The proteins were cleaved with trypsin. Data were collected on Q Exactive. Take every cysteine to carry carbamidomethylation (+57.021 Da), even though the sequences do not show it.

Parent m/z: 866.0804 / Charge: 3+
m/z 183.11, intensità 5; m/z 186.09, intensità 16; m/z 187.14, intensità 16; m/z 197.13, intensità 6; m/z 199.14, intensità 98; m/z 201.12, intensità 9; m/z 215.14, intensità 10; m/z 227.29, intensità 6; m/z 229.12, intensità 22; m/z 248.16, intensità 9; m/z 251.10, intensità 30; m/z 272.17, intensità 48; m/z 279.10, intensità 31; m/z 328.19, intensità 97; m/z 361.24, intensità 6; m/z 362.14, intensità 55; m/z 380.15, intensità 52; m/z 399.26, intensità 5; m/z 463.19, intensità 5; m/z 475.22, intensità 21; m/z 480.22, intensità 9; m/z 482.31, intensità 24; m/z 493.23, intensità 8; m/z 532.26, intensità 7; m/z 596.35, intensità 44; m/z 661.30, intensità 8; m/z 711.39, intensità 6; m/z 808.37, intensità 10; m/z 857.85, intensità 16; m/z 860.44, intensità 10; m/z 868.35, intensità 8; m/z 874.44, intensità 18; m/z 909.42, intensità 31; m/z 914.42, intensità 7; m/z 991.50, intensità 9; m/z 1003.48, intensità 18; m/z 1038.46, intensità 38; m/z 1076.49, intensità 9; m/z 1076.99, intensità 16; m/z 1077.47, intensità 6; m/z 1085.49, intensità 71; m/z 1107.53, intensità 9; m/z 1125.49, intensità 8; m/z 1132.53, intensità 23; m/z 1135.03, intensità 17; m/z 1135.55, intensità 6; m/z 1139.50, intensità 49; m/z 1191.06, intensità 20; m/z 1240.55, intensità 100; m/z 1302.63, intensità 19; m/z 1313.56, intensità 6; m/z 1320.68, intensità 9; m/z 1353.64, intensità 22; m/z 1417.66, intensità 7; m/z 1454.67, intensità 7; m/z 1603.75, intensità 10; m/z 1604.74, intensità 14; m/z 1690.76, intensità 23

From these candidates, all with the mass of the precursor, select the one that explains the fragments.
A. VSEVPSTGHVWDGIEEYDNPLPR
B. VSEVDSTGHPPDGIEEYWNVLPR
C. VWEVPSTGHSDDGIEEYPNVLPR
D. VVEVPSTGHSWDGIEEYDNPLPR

D, i.e. VVEVPSTGHSWDGIEEYDNPLPR. Matching the b and y ions to the spectrum gives 10 for A, 1 for B, 2 for C and 16 for D.

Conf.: 0.99
Assigned peaks: 197.13: int. VP, 199.14: b2, 201.12: int. VE-CO, 229.12: int. VE, 272.17: y2, 328.19: b3, 480.22: int. PSTGH, 482.31: y4, 596.35: y5, 711.39: y6, 874.44: y7, 914.42: y15^2, 1003.48: y8, 1076.49: y19-H2O^2, 1076.99: y19-NH3^2, 1085.49: y19^2, 1132.53: y9, 1135.03: y20^2, 1302.63: y11, 1417.66: y12, 1603.75: y13, 1604.74: y13 M+1, 1690.76: y14
Likely also present: DYTITTETFEMERP (2+), giving 279.10: b2, 380.15: b3, 532.26: y4, 661.30: y5, 808.37: y6, 909.42: y7, 1038.46: y8, 1240.55: y10, 1353.64: y11